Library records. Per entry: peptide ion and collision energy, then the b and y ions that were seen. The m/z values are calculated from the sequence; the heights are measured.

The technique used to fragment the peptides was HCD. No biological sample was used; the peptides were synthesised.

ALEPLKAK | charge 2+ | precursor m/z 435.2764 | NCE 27
    (147.1128,45) [y1]
    (185.1284,659) [b2]
    (218.1499,57) [y2]
    (278.6945,72) [y5++]
    (314.1711,98) [b3]
    (343.2158,28) [y6++]
    (346.2449,97) [y3]
    (399.7578,32) [y7++]
    (459.3289,41) [y4]
    (556.3817,999) [y5]
    (685.4243,388) [y6]
    (723.4399,11) [b7]
    (798.5084,29) [y7]

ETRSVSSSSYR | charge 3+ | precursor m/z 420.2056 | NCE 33
    (175.1190,455) [y1]
    (213.1108,12) [y3++]
    (256.6268,19) [y4++]
    (338.1823,280) [y2]
    (387.1987,72) [b3]
    (425.2143,730) [y3]
    (474.2307,251) [b4]
    (512.2463,999) [y4]
    (514.7596,79) [y9++]
    (565.2834,127) [y10++]
    (573.2991,219) [b5]
    (599.2784,821) [y5]
    (660.3311,124) [b6]
    (686.3104,481) [y6]
    (747.3632,47) [b7]
    (872.4108,22) [y8]

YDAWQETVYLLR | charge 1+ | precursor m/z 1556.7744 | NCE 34
    (175.1190,292) [y1]
    (279.0975,43) [b2]
    (288.2030,59) [y2]
    (350.1347,89) [b3]
    (401.2871,41) [y3]
    (536.2140,66) [b4]
    (564.3504,58) [y4]
    (664.2725,47) [b5]
    (764.4665,136) [y6]
    (793.3151,44) [b6]
    (893.5091,45) [y7]
    (894.3629,56) [b7]
    (1278.6841,999) [y10]

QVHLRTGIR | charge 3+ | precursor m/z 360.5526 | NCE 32
    (175.1190,636) [y1]
    (223.6397,16) [y4++]
    (228.1343,9) [b2]
    (288.2030,185) [y2]
    (301.6903,259) [y5++]
    (345.2245,191) [y3]
    (358.2323,999) [y6++]
    (426.7617,986) [y7++]
    (446.2722,288) [y4]
    (453.2694,10) [b8++]
    (476.2960,141) [y8++]
    (602.3733,14) [y5]
    (715.4573,8) [y6]

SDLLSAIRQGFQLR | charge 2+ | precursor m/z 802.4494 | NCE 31
    (175.1190,176) [y1]
    (203.0663,21) [b2]
    (288.2030,21) [y2]
    (316.1503,203) [b3]
    (416.2616,12) [y3]
    (429.2344,39) [b4]
    (452.7592,14) [y7++]
    (509.3012,20) [y8++]
    (516.2664,21) [b5]
    (544.8198,19) [y9++]
    (563.3300,12) [y4]
    (587.3035,27) [b6]
    (588.3358,25) [y10++]
    (620.3515,48) [y5]
    (644.8779,19) [y11++]
    (700.3876,7) [b7]
    (701.4199,999) [y12++]
    (748.4100,73) [y6]
    (758.9333,7) [y13++]
    (856.4887,43) [b8]
    (984.5472,17) [b9]
    (1041.5687,14) [b10]
    (1188.6372,23) [b11]
    (1316.6957,33) [b12]
    (1429.7798,44) [b13]